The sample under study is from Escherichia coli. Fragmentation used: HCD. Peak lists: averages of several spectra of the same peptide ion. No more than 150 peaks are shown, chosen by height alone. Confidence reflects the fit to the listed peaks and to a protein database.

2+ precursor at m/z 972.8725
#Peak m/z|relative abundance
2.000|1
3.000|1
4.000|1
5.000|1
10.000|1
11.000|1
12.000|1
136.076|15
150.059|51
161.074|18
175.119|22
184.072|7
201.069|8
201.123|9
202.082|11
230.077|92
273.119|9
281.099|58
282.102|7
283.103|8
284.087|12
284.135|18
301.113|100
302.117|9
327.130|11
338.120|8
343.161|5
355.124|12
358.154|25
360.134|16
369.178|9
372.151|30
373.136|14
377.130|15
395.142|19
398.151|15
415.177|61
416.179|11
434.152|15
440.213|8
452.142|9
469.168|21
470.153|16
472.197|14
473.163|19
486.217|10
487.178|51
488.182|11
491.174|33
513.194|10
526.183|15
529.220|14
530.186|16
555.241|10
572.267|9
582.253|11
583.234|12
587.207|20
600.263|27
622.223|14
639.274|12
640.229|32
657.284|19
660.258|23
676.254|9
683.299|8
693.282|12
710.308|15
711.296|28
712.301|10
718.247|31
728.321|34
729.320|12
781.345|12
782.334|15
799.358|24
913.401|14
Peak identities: y(1) 150.059, y(2) 281.099, y(3) 338.120, y(4) 395.142, y(5) 526.183, y(7) 640.229, b(2) 230.077, b(3) 301.113, b(4) 372.151, b(5) 487.178, b(6) 600.263, b(7) 657.284, b(8) 728.321, b(9) 799.358, b(11) 913.401, y(4)-H2O 377.130, b(3)-H2O 283.103, b(3)-NH3 284.087, b(4)-NH3 355.124, b(5)-H2O 469.168, b(5)-NH3 470.153, b(6)-H2O 582.253, b(6)-NH3 583.234, b(7)-H2O 639.274, b(8)-H2O 710.308, b(8)-NH3 711.296, b(9)-H2O 781.345, b(9)-NH3 782.334, a(2) 202.082, a(3) 273.119, a(6) 572.267, internal DAAD 373.136, y(2) isotope 282.102, b(3) isotope 302.117, b(5) isotope 488.182, b(8)-NH3 isotope 712.301, b(8) isotope 729.320
Candidate sequences:
1. NDAADLGAAGGM(+15.99)GGMGGMGGMM, 50%
2. NDAADLGAAGGMGGM(+15.99)GGMGGMM, 45%